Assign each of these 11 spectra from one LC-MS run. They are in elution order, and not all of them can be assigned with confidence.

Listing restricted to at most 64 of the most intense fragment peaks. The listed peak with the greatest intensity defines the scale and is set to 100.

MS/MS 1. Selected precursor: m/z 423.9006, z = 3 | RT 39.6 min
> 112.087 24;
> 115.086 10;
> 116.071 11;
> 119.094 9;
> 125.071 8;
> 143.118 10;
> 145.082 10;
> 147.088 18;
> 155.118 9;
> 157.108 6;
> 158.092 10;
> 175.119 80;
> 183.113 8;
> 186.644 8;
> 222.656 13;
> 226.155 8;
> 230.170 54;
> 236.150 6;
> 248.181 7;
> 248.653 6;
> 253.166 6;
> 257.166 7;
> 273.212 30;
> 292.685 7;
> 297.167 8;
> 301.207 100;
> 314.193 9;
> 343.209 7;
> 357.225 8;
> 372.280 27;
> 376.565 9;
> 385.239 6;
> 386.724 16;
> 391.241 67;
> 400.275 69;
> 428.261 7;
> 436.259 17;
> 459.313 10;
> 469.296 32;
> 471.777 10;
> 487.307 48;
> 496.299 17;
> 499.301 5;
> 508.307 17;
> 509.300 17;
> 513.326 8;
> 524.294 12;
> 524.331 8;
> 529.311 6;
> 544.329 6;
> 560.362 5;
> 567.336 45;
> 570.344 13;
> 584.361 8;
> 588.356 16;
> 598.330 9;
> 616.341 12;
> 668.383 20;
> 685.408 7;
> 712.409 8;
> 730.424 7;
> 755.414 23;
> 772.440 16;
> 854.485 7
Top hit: [TMT6plex]-TIGT[Phospho]TVGRR [tentative]; or [TMT6plex]-TIGTT[Phospho]VGRR [speculative]; or [TMT6plex]-T[Phospho]IGTTVGRR [speculative]
Same sequence; the site is what is uncertain.
From protein: Fos-related antigen 2 (FOSL2, P15408)
Annotation under the best match: [(112.087, "imm. R-NH3"), (157.108, "y1-H2O"), (158.092, "y1-NH3"), (175.119, "y1"), (230.170, "whole tag"), (314.193, "y2-NH3"), (391.241, "prec-H3PO4^3+"), (469.296, "y4-H2O"), (487.307, "y4"), (499.301, "b8-H3PO4^2+"), (570.344, "y5-H2O"), (584.361, "b4-H3PO4"), (588.356, "y5"), (685.408, "b5-H3PO4")]

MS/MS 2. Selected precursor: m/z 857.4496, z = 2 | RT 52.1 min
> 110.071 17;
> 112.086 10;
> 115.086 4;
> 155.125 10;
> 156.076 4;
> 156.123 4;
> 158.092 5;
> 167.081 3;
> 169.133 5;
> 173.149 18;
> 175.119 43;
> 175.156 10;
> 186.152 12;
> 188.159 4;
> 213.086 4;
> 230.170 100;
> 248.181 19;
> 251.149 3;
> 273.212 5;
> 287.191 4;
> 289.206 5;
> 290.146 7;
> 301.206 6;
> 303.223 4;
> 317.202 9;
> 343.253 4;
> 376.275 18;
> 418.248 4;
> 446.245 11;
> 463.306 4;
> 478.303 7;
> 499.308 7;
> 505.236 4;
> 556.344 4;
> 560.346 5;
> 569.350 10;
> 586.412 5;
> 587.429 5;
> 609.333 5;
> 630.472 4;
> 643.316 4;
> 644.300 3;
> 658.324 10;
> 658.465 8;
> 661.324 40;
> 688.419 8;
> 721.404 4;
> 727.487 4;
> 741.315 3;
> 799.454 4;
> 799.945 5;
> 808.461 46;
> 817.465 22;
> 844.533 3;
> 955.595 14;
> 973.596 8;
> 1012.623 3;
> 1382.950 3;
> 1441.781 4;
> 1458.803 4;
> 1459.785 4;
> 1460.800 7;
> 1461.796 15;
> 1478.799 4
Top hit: [TMT6plex]-AK[TMT6plex]S[Phospho]LDGVTNDR [firm]
Modifications: a TMT 6/10/11-plex tag on the N-terminus, a TMT 6/10/11-plex tag on K2 and phosphorylation on S3; Error: -1.0 ppm; Cleavages seen: 6 of 10; From protein: 7-dehydrocholesterol reductase (DHCR7, Q9UBM7)
Annotation: [(112.086, "imm. R-NH3"), (158.092, "y1-NH3"), (175.119, "y1"), (230.170, "whole tag"), (273.212, "a1"), (290.146, "y2"), (301.206, "b1"), (478.303, "b5-H3PO4^2+"), (505.236, "y4"), (556.344, "b7-H3PO4^2+"), (630.472, "a2"), (643.316, "y6-H2O"), (644.300, "y6-NH3"), (658.465, "b2"), (661.324, "y6"), (721.404, "b10-H3PO4^2+"), (727.487, "b3-H3PO4"), (808.461, "prec-H3PO4^2+"), (955.595, "b5-H3PO4"), (1012.623, "b6-H3PO4")]

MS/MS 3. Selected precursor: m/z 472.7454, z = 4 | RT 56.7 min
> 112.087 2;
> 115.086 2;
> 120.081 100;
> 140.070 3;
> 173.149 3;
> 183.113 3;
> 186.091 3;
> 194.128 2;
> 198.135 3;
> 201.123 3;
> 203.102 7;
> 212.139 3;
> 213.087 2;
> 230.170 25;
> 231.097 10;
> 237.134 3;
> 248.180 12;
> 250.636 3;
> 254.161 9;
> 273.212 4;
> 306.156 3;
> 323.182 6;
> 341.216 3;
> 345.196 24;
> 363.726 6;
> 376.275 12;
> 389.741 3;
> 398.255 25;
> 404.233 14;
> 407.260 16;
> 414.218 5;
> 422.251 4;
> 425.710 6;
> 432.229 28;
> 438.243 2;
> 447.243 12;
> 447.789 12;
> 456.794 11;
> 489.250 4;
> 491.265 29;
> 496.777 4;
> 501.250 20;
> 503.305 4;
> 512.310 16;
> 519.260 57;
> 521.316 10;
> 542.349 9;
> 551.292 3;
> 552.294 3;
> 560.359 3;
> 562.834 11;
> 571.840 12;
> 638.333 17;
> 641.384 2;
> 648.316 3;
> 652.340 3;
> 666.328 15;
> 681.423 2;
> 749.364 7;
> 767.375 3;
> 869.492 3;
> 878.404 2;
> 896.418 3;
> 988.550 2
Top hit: [TMT6plex]-DSSFTEVPRS[Phospho]PK[TMT6plex] [firm]
Modifications: a TMT 6/10/11-plex tag on the N-terminus, phosphorylation on S10 and a TMT 6/10/11-plex tag on K12; Error: -1.1 ppm; Cleavages seen: 8 of 11; From protein: Supervillin (SVIL, O95425)
Annotation: [(112.087, "imm. R-NH3"), (120.081, "imm. F"), (203.102, "int. TE-CO"), (213.087, "int. TE-H2O"), (230.170, "whole tag"), (231.097, "int. TE"), (254.161, "int. PR"), (345.196, "b1"), (376.275, "y1"), (398.255, "y5-H3PO4^2+"), (404.233, "a2"), (414.218, "b2-H2O"), (432.229, "b2"), (447.243, "y5^2+"), (447.789, "y6-H3PO4^2+"), (491.265, "a3"), (496.777, "y6^2+"), (501.250, "b3-H2O"), (512.310, "y7-H3PO4^2+"), (519.260, "b3"), (542.349, "y3-H3PO4"), (552.294, "y7-H2O^2+"), (562.834, "y8-H3PO4^2+"), (638.333, "a4"), (648.316, "b4-H2O"), (666.328, "b4"), (749.364, "b5-H2O"), (767.375, "b5"), (878.404, "b6-H2O"), (896.418, "b6")]

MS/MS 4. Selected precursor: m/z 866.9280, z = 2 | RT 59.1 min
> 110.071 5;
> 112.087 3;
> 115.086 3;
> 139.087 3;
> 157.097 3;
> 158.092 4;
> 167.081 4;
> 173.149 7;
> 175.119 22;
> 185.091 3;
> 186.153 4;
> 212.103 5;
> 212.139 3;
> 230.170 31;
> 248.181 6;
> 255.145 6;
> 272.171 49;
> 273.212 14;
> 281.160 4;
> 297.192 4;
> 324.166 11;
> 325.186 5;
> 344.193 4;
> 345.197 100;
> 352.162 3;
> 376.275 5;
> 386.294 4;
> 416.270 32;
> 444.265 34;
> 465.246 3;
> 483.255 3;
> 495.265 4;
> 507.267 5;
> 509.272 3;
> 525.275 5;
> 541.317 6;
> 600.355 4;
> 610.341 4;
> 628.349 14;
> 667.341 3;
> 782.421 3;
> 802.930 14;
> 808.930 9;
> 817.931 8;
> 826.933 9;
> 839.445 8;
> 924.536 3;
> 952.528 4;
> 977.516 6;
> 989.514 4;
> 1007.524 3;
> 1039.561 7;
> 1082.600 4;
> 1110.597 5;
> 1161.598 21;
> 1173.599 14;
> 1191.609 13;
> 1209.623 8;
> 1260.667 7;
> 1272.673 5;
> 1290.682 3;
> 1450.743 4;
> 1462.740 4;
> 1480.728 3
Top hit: [TMT6plex]-DVPSPGGLSAPSS[Phospho]PR [good]
Modifications: a TMT 6/10/11-plex tag on the N-terminus and phosphorylation on S13; Error: +1.1 ppm; Cleavages seen: 11 of 14; From protein: Beta/gamma crystallin domain-containing protein 2 (CRYBG2, Q8N1P7)
Annotation: [(112.087, "imm. R-NH3"), (157.097, "int. PS-CO"), (158.092, "y1-NH3"), (167.081, "int. PS-H2O"), (175.119, "y1"), (185.091, "int. PS"), (212.103, "int. PGG"), (230.170, "whole tag"), (255.145, "y2-NH3"), (272.171, "y2"), (325.186, "int. PGGL"), (345.197, "b1"), (416.270, "a2"), (444.265, "b2"), (483.255, "int. PGGLSA"), (509.272, "int. PSPGGL"), (525.275, "y5-H3PO4"), (541.317, "b3"), (600.355, "a4"), (610.341, "b4-H2O"), (628.349, "b4"), (782.421, "b6"), (817.931, "prec-H3PO4^2+"), (839.445, "b7"), (924.536, "a8"), (952.528, "b8"), (1007.524, "y11-H3PO4"), (1039.561, "b9"), (1082.600, "a10"), (1110.597, "b10"), (1191.609, "y13-H3PO4"), (1290.682, "y14-H3PO4")]

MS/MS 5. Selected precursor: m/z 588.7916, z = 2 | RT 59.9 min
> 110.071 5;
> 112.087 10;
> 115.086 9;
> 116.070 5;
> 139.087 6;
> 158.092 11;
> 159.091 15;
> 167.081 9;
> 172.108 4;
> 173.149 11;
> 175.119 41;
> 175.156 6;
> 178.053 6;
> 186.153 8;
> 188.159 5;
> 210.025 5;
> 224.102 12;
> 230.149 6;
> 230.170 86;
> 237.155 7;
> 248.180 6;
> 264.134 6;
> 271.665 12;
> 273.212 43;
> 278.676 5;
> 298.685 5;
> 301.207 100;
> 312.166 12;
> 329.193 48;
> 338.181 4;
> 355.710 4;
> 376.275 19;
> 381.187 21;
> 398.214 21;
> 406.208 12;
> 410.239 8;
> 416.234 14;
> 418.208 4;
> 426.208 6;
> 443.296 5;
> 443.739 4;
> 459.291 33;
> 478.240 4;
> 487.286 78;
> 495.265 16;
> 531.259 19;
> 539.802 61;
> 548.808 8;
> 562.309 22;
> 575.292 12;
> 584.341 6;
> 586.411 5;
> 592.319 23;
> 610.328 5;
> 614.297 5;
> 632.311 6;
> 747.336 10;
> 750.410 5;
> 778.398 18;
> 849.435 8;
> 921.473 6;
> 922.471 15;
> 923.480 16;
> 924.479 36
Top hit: [TMT6plex]-AWPPS[Phospho]PGR [firm]
Modifications: a TMT 6/10/11-plex tag on the N-terminus and phosphorylation on S5; Error: -0.4 ppm; Cleavages seen: 5 of 7; From protein: Junctional cadherin 5-associated protein (JCAD, Q9P266)
Annotation: [(112.087, "imm. R-NH3"), (158.092, "y1-NH3"), (159.091, "imm. W"), (175.119, "y1"), (230.170, "whole tag"), (273.212, "a1"), (301.207, "b1"), (312.166, "y3-NH3"), (329.193, "y3"), (398.214, "y4-H3PO4"), (459.291, "a2"), (487.286, "b2"), (495.265, "y5-H3PO4"), (539.802, "prec-H3PO4^2+"), (584.341, "b3"), (592.319, "y6-H3PO4"), (750.410, "b5-H3PO4"), (778.398, "y7-H3PO4")]

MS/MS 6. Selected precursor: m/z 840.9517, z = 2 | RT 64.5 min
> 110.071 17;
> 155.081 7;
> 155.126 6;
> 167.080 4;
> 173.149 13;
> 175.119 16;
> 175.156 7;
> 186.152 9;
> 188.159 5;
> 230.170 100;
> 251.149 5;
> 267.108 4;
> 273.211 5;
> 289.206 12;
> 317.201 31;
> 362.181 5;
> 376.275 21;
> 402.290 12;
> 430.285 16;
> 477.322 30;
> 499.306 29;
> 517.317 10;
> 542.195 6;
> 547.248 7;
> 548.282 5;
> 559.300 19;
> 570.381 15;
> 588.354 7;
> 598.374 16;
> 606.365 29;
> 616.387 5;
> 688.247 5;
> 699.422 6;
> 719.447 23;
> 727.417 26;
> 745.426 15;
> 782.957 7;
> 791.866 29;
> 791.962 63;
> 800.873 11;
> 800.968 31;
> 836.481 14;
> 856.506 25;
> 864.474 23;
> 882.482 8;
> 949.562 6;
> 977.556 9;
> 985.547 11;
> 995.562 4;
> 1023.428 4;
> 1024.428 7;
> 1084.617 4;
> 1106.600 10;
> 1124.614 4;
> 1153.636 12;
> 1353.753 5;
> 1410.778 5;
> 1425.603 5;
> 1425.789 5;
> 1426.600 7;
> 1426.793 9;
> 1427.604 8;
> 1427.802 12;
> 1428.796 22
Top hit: [TMT6plex]-SLS[Phospho]VEHLETK[TMT6plex] [firm]
Modifications: a TMT 6/10/11-plex tag on the N-terminus, phosphorylation on S3 and a TMT 6/10/11-plex tag on K10; Error: -0.7 ppm; Cleavages seen: 9 of 9; From protein: Tyrosine-protein phosphatase non-receptor type 3 (PTPN3, P26045)
Annotation: [(110.071, "imm. H"), (230.170, "whole tag"), (251.149, "int. HL"), (267.108, "int. EH"), (289.206, "a1"), (317.201, "b1"), (376.275, "y1"), (402.290, "a2"), (430.285, "b2"), (477.322, "y2"), (499.306, "b3-H3PO4"), (588.354, "y3-H2O"), (598.374, "b4-H3PO4"), (606.365, "y3"), (719.447, "y4"), (727.417, "b5-H3PO4"), (791.962, "prec-H3PO4^2+"), (856.506, "y5"), (864.474, "b6-H3PO4"), (977.556, "b7-H3PO4"), (985.547, "y6"), (1084.617, "y7"), (1106.600, "b8-H3PO4"), (1153.636, "y8-H3PO4")]

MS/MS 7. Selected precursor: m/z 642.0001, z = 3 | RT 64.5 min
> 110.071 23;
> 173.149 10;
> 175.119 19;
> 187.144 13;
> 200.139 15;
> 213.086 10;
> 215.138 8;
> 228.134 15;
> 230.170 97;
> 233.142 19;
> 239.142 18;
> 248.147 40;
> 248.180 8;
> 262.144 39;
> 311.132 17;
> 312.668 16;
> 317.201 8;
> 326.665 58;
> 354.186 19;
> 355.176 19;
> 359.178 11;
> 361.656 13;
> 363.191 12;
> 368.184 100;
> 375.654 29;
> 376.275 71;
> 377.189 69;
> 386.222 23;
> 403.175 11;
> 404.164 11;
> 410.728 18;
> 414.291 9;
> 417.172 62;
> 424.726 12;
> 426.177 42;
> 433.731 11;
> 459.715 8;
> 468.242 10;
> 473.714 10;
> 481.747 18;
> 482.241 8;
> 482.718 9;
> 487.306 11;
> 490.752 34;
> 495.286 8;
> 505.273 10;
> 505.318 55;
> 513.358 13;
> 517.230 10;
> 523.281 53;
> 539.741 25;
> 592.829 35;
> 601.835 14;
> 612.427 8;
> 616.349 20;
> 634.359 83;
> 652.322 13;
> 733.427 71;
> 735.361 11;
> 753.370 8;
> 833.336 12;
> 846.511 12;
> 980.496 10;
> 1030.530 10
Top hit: [TMT6plex]-SS[Phospho]HETLNIVEEK[TMT6plex] [good]; or [TMT6plex]-S[Phospho]SHETLNIVEEK[TMT6plex] [speculative]
Same sequence; the site is what is uncertain.
Modifications: a TMT 6/10/11-plex tag on the N-terminus, phosphorylation on S2 and a TMT 6/10/11-plex tag on K12; Error: +1.5 ppm; Cleavages seen: 10 of 11; From protein: Band 4.1-like protein 2 (EPB41L2, O43491)
Annotation under the best match: [(110.071, "imm. H"), (187.144, "int. TL-CO"), (200.139, "int. LN-CO"), (215.138, "int. TL"), (228.134, "int. LN"), (230.170, "whole tag"), (262.144, "b3-H3PO4^2+"), (311.132, "b3^2+"), (317.201, "b1"), (326.665, "b4-H3PO4^2+"), (375.654, "b4^2+"), (376.275, "y1"), (377.189, "b5-H3PO4^2+"), (386.222, "b2-H3PO4"), (417.172, "b5-H2O^2+"), (426.177, "b5^2+"), (433.731, "b6-H3PO4^2+"), (473.714, "b6-H2O^2+"), (482.718, "b6^2+"), (487.306, "y2-H2O"), (490.752, "b7-H3PO4^2+"), (505.318, "y2"), (523.281, "b3-H3PO4"), (539.741, "b7^2+"), (616.349, "y3-H2O"), (634.359, "y3"), (652.322, "b4-H3PO4"), (733.427, "y4"), (753.370, "b5-H3PO4"), (833.336, "b5-H2O"), (846.511, "y5"), (980.496, "b7-H3PO4")]

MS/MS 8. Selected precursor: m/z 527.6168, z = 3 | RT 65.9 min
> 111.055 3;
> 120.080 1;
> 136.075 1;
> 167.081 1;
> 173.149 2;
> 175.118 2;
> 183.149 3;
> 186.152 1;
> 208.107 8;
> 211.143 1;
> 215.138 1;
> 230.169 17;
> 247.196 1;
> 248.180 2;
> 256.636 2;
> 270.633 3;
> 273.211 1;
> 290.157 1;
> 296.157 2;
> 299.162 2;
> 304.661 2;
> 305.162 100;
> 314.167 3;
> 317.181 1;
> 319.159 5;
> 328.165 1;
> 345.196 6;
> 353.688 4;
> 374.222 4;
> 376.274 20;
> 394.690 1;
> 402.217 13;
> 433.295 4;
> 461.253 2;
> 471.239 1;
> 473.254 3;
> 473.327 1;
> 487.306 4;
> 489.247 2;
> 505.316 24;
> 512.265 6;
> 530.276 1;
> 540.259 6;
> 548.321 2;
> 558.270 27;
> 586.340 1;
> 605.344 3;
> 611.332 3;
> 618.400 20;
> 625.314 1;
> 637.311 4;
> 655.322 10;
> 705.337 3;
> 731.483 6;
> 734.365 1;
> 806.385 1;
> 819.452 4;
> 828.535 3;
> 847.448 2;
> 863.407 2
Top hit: [TMT6plex]-DGSS[Phospho]PPLLEK[TMT6plex] [firm]
Modifications: a TMT 6/10/11-plex tag on the N-terminus, phosphorylation on S4 and a TMT 6/10/11-plex tag on K10; Error: +1.3 ppm; Cleavages seen: 8 of 9; From protein: BCL-6 corepressor (BCOR, Q6W2J9)
Annotation: [(230.169, "whole tag"), (345.196, "b1"), (374.222, "a2"), (376.274, "y1"), (402.217, "b2"), (461.253, "a3"), (471.239, "b3-H2O"), (487.306, "y2-H2O"), (489.247, "b3"), (505.316, "y2"), (558.270, "b4-H3PO4"), (618.400, "y3"), (655.322, "b5-H3PO4"), (731.483, "y4"), (828.535, "y5")]

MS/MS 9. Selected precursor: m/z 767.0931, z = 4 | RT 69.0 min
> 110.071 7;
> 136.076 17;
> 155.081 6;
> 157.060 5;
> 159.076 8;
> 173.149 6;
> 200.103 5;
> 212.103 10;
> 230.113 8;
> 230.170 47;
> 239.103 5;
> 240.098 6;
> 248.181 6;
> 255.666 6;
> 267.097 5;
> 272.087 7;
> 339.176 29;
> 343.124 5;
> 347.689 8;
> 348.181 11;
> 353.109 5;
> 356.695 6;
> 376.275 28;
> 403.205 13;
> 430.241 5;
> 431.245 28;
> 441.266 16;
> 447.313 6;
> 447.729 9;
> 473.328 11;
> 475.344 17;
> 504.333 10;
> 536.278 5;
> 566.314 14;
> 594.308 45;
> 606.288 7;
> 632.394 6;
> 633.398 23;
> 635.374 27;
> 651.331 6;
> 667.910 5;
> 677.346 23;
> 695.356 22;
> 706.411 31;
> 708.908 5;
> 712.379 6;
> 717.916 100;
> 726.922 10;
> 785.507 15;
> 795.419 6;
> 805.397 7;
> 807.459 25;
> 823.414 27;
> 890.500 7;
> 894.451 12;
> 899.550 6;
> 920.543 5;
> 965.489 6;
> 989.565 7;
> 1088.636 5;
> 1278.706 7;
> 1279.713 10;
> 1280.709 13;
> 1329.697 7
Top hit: [TMT6plex]-GGSYTQAASSDSAQGS[Phospho]DVS[Phospho]LTAC[Carbamidomethyl]K[TMT6plex]V [speculative]; or [TMT6plex]-GGSYTQAAS[Phospho]SDSAQGSDVS[Phospho]LTAC[Carbamidomethyl]K[TMT6plex]V [speculative]; or [TMT6plex]-GGSYTQAASSDS[Phospho]AQGSDVS[Phospho]LTAC[Carbamidomethyl]K[TMT6plex]V [speculative]; or [TMT6plex]-GGSYTQAASS[Phospho]DSAQGSDVS[Phospho]LTAC[Carbamidomethyl]K[TMT6plex]V [speculative]
Same sequence; the site is what is uncertain.
From protein: HLA class I histocompatibility antigen, A alpha chain (HLA-A, P04439)
Annotation under the best match: [(136.076, "imm. Y"), (212.103, "int. AAS-H2O"), (230.113, "int. AAS"), (230.170, "whole tag"), (431.245, "b3"), (475.344, "y2"), (566.314, "a4"), (594.308, "b4"), (635.374, "y3"), (677.346, "b5-H2O"), (695.356, "b5"), (706.411, "y4"), (795.419, "a6"), (805.397, "b6-H2O"), (807.459, "y5"), (823.414, "b6"), (894.451, "b7"), (920.543, "y6"), (965.489, "b8"), (989.565, "y7-H3PO4"), (1088.636, "y8-H3PO4")]

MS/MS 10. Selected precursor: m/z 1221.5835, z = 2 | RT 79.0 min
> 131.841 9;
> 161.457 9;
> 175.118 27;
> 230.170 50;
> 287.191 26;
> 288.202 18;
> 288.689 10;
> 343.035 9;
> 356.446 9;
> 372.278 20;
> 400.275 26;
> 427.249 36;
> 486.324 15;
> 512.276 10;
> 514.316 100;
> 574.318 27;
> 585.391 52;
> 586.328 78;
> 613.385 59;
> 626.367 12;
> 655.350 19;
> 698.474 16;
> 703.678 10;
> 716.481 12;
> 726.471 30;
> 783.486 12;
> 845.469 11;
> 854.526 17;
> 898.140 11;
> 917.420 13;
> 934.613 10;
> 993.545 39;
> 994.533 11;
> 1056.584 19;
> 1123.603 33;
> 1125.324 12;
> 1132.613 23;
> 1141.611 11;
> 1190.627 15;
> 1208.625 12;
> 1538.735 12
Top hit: [TMT6plex]-GLNVIGASDQS[Phospho]PLQS[Phospho]PSNLR [good]; or [TMT6plex]-GLNVIGAS[Phospho]DQSPLQS[Phospho]PSNLR [speculative]
Same sequence; the site is what is uncertain.
Modifications: a TMT 6/10/11-plex tag on the N-terminus, phosphorylation on S11 and phosphorylation on S15; Error: -1.3 ppm; Cleavages seen: 11 of 19; From protein: Pleckstrin homology domain-containing family A member 5 (PLEKHA5, Q9HAU0)
Annotation under the best match: [(175.118, "y1"), (230.170, "whole tag"), (287.191, "b1"), (288.202, "y2"), (372.278, "a2"), (400.275, "b2"), (486.324, "a3"), (514.316, "b3"), (585.391, "a4"), (586.328, "y5"), (613.385, "b4"), (655.350, "y6-H3PO4"), (698.474, "a5"), (726.471, "b5"), (783.486, "b6"), (854.526, "b7"), (993.545, "y9-H3PO4"), (1056.584, "b9")]

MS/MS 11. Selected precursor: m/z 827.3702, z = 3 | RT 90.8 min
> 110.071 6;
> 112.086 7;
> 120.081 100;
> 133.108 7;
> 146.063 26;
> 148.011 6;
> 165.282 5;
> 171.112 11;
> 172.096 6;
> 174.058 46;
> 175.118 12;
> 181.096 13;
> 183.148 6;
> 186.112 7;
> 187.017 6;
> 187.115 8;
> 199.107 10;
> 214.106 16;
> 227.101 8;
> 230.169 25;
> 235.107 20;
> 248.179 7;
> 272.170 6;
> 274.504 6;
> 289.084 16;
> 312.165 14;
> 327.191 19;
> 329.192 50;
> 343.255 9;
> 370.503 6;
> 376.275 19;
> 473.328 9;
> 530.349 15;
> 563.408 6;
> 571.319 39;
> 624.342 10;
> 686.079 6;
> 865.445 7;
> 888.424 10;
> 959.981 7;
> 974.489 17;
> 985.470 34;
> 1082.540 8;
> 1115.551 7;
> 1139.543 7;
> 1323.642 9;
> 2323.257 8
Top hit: [Acetyl]-MDFPTISRS[Phospho]PSGPPAMDLEGPR [tentative]; or [Acetyl]-MDFPT[Phospho]ISRSPSGPPAMDLEGPR [speculative]; or [Acetyl]-MDFPTIS[Phospho]RSPSGPPAMDLEGPR [speculative]
Same sequence; the site is what is uncertain.
From protein: Amyloid-beta A4 precursor protein-binding family A member 3 (APBA3, O96018)
Annotation under the best match: [(112.086, "imm. R-NH3"), (120.081, "imm. F"), (146.063, "a1"), (171.112, "int. PT-CO"), (174.058, "b1"), (175.118, "y1"), (181.096, "int. PT-H2O"), (199.107, "int. PT"), (272.170, "y2"), (289.084, "b2"), (312.165, "y3-NH3"), (329.192, "y3"), (571.319, "y5"), (888.424, "y8"), (985.470, "y9"), (1082.540, "y10"), (1139.543, "y11"), (1323.642, "y13")]

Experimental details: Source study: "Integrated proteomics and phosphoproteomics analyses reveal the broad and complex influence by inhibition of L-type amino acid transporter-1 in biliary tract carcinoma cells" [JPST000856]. The sample comes from Homo sapiens. Sample details: strain: HuCCT1; material: biliary tract cancer cells; extract: IMAC phosphopeptide enrichment. Proteins were digested with trypsin. The mass spectrometer was Q Exactive.